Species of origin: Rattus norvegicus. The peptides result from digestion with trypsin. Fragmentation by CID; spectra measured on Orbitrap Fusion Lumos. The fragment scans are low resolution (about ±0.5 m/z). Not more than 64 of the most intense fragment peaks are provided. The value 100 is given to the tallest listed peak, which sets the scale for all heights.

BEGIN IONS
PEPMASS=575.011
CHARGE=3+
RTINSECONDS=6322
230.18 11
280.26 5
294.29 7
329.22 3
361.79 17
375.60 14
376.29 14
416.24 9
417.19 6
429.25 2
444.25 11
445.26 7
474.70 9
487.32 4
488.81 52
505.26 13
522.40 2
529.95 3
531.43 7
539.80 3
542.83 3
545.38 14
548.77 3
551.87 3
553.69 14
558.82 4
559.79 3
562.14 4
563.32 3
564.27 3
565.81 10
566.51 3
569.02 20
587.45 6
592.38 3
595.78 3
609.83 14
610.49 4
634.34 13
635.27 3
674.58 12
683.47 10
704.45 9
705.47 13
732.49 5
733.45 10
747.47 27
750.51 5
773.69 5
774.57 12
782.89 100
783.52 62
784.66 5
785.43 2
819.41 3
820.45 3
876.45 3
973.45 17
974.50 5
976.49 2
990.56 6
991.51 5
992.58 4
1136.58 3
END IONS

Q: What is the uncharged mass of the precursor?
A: In daltons, 1722.011, from (m/z − 1.00728) × 3.

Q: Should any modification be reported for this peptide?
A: Yes. To report: a TMT 6/10/11-plex tag on the N-terminus, a TMT 6/10/11-plex tag on K1 and a TMT 6/10/11-plex tag on K8.

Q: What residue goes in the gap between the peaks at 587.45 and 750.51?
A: A residue mass of 163.06, that of tyrosine (Y), matches the observed gap of 163.06.

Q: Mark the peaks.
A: y1 at 376.29, y2 at 505.26, y3 at 634.34, y4 at 747.47, y5 at 876.45, y6 at 973.45, y7 at 1136.58, b1 at 587.45, b1(2+) at 294.29, b2 at 750.51, b2(2+) at 375.60, b4 at 976.49, b4(2+) at 488.81, b5(2+) at 545.38, b6(2+) at 609.83, b7(2+) at 674.58, b2-18 at 732.49, b2-17 at 733.45, y3 M+1 at 635.27, y6 M+1 at 974.50

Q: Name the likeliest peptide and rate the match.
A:
#1 [TMT6plex]-K[TMT6plex]YPEIEEK[TMT6plex] | 99%

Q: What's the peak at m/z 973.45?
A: The ion y6 gives the peak at m/z 973.45; it corresponds to the last 6 residues (PEIEEK), charge 1+.

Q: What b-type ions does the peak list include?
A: b1, b2, b4, b5, b6 and b7.

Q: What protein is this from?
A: Cytochrome P450 2E1 (Cyp2e1, P05182), residues 317 to 324.

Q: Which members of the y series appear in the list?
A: y1, y2, y3, y4, y5, y6 and y7.